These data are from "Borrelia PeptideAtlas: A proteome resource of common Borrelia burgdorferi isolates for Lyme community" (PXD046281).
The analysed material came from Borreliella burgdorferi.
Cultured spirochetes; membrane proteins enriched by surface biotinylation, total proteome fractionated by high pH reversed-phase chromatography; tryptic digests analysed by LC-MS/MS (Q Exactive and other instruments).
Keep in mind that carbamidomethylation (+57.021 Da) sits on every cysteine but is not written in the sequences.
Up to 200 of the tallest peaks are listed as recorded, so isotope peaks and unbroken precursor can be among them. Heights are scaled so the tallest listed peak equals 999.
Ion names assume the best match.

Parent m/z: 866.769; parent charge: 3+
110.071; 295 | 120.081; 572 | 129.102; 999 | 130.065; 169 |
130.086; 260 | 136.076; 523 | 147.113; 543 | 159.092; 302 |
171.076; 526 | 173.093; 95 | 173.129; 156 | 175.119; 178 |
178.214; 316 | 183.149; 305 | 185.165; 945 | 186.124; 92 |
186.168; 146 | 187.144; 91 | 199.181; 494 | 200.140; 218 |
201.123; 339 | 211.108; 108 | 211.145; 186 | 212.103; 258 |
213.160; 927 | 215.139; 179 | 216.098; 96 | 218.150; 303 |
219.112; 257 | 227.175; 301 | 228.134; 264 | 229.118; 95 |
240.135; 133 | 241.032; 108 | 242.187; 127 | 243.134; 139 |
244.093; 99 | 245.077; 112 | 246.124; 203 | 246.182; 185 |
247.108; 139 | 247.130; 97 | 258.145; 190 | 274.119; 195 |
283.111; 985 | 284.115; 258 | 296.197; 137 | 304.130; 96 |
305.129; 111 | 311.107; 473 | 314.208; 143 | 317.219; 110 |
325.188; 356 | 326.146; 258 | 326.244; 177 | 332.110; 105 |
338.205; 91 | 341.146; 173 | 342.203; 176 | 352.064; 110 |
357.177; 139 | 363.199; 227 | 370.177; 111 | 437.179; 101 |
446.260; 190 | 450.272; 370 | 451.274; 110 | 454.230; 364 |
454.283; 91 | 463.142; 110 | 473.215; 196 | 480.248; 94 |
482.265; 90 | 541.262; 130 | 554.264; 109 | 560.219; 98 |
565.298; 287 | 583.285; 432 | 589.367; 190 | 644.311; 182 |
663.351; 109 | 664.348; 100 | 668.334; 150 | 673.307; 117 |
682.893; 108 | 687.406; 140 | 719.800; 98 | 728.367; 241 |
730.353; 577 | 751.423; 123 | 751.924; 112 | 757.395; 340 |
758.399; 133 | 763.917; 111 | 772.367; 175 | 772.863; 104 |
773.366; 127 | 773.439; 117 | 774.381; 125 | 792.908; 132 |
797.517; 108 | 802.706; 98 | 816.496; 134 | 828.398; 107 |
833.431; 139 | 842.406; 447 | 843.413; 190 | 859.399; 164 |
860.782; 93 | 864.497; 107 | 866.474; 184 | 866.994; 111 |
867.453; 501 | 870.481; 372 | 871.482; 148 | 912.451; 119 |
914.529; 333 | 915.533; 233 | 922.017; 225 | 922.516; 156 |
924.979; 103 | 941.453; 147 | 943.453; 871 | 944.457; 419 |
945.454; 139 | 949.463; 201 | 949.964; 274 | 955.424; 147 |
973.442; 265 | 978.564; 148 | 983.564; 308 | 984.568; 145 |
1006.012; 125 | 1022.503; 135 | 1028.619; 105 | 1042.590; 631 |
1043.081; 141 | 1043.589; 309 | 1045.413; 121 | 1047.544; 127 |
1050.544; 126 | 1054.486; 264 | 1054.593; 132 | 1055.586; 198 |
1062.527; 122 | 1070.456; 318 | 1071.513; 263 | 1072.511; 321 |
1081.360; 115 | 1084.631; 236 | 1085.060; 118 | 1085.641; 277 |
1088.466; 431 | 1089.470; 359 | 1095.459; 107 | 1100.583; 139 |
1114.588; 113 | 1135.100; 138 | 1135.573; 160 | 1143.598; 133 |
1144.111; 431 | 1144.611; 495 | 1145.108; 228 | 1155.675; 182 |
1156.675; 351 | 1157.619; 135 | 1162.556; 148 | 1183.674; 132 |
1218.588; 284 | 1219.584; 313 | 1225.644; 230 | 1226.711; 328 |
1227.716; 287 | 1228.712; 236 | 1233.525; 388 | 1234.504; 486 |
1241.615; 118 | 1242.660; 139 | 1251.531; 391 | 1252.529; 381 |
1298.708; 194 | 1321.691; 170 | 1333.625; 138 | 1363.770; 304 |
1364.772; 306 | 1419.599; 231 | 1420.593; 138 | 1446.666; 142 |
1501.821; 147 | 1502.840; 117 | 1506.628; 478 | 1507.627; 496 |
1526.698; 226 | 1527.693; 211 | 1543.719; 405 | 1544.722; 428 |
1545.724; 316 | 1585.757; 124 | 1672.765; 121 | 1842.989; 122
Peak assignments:
147.11 → y1+ +K
246.18 → y2+ +V
450.27 → y4+ +GF
565.30 → y5+ +D
728.37 → y6+ +Y
842.41 → y7+ +N
943.45 → y8+ +T
1071.51 → y9+ +Q
1218.59 → y10+ +F
1446.67 → y12+ +NN
1543.72 → y13+ +P
772.37 → y13++
1672.77 → y14+ +E
213.16 → b2+ +VI
326.24 → b3+ +I
129.10 → y1-H2O+
130.09 → y1-NH3+
1054.49 → y9-NH3+
1526.70 → y13-NH3+
941.45 → y16-H2O++
185.17 → a2+
296.20 → IIS-H2O internal
314.21 → IIS internal
325.19 → PIN internal
326.15 → PNN internal
341.15 → NEP internal
357.18 → INE internal
454.23 → PINE internal
473.22 → PNNF internal
120.08 → immonium F
136.08 → immonium Y
186.17 → a2+ iso1
451.27 → y4+ iso1
772.86 → y13++ iso1
773.37 → y13++ iso2
843.41 → y7+ iso1
944.46 → y8+ iso1
945.45 → y8+ iso2
1072.51 → y9+ iso1
1219.58 → y10+ iso1
1527.69 → y13-NH3+ iso1
1544.72 → y13+ iso1
1545.72 → y13+ iso2
First choice: VIISTSPINEPNNFQTNYDGFVK at M+1 (probable, 90%)
Explained intensity: 30%; Observed mass: 2597.285 Da (M+1 peak)